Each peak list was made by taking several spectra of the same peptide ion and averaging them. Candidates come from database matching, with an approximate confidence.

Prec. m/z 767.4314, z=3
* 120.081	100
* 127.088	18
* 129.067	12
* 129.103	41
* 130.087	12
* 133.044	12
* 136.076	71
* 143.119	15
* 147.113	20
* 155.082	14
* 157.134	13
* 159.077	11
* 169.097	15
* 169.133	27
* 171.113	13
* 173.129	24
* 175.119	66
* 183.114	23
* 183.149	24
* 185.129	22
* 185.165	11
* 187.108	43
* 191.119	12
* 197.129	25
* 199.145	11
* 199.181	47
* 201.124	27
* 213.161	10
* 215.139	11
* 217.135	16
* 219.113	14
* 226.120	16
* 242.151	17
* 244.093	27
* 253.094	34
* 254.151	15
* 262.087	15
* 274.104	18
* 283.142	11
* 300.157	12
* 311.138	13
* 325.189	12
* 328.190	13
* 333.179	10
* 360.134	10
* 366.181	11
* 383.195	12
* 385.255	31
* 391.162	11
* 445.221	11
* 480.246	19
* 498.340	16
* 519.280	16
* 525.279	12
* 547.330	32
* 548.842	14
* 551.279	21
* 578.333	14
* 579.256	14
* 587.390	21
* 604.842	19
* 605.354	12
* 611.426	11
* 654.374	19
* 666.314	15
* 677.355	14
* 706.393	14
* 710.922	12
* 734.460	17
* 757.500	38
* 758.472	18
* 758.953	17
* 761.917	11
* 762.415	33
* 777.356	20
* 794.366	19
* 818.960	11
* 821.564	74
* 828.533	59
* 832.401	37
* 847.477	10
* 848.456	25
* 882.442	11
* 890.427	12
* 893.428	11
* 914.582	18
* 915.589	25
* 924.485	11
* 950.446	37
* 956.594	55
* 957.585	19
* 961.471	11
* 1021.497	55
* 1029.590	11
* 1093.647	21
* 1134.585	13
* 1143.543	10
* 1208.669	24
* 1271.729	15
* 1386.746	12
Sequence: QVQLTPGEAPVC[Carbamidomethyl]AQPLLIPLR (0.90)
Monoisotopic mass: 2299.2722 Da | Backbone bonds with an ion: 6 of 20
Marked peaks:
- 175.119: y1+
- 385.255: y3+
- 498.340: y4+
- 611.426: y5+
- 821.564: y7+
- 924.485: b9+
- 706.393: b7-H2O+
- 133.044: imm. C(cam)

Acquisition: Sample: Escherichia coli. Fragmentation type: HCD.